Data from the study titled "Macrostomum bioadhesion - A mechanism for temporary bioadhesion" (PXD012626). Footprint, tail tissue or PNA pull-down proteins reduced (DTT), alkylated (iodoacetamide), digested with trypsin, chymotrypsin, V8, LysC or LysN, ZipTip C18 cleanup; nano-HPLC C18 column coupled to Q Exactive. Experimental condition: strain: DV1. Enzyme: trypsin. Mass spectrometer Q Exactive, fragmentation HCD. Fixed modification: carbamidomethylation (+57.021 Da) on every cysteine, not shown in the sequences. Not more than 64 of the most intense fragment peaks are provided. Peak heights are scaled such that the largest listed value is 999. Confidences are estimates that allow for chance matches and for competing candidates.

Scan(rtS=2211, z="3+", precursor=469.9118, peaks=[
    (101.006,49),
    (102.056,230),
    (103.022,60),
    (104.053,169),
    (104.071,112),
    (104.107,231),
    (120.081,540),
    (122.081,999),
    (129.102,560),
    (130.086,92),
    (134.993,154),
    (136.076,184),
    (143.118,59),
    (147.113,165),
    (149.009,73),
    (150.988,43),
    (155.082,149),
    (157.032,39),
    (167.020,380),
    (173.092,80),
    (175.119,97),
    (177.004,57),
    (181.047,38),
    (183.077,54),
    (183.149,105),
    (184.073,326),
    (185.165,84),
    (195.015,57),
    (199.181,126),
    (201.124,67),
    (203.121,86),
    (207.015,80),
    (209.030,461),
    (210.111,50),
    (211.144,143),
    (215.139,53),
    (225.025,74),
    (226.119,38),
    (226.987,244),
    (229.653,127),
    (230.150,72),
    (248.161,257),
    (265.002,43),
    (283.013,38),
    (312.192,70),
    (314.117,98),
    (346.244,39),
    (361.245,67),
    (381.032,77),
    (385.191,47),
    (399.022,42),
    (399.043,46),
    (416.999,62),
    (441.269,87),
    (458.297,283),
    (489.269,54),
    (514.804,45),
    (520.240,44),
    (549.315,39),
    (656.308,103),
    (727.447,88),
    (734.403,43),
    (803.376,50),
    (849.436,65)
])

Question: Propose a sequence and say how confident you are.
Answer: EAMVKDFEPLTK (confidence 0.99)

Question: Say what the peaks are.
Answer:
147.113	y1
248.161	y2
361.245	y3
458.297	y4
229.653	y4++
734.403	y6
849.436	y7
489.269	y8++
129.102	y1-H2O
130.086	y1-NH3
230.150	y2-H2O
441.269	y4-NH3
183.077	b2-H2O
314.117	b3-H2O
656.308	b6-H2O
803.376	b7-H2O
102.056	a1
173.092	a2
312.192	int PLT
520.240	int KDFE
104.053	immonium M
120.081	immonium F

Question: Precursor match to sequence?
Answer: The calculated value is m/z 469.9111, and the resulting error is +1.4 ppm.

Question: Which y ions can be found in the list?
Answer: y1, y2, y3, y4, y6, y7 and y8.